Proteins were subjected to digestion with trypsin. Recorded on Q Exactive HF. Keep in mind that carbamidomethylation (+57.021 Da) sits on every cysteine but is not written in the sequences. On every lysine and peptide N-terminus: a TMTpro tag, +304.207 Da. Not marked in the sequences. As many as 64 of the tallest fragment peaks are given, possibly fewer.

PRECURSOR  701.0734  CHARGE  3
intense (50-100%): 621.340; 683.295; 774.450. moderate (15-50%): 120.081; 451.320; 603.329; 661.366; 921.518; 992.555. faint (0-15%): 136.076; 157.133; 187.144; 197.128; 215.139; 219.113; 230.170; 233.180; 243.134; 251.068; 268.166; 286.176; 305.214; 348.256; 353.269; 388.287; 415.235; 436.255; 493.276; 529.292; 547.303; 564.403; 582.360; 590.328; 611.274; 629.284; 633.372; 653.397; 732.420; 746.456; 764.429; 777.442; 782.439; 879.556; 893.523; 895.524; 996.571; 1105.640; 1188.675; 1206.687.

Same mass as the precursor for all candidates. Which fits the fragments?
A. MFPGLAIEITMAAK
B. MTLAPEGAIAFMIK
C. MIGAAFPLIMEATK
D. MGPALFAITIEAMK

D, namely MGPALFAITIEAMK.

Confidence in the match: firm
Fragment assignments: imm. F (120.081), int IT-CO (187.144), int IT-H2O (197.128), int IT (215.139), int FA (219.113), int IE (243.134), int AIT-H2O (268.166), int AIT (286.176), cleaved tag (305.214), b1 (436.255), y1 (451.320), b2 (493.276), y2 (582.360), b3 (590.328), a4 (633.372), y3 (653.397), b4 (661.366), a5 (746.456), y4-H2O (764.429), b5 (774.450), y4 (782.439), a6 (893.523), y5 (895.524), b6 (921.518), b7 (992.555), y6 (996.571), b8 (1105.640), b9-H2O (1188.675), b9 (1206.687)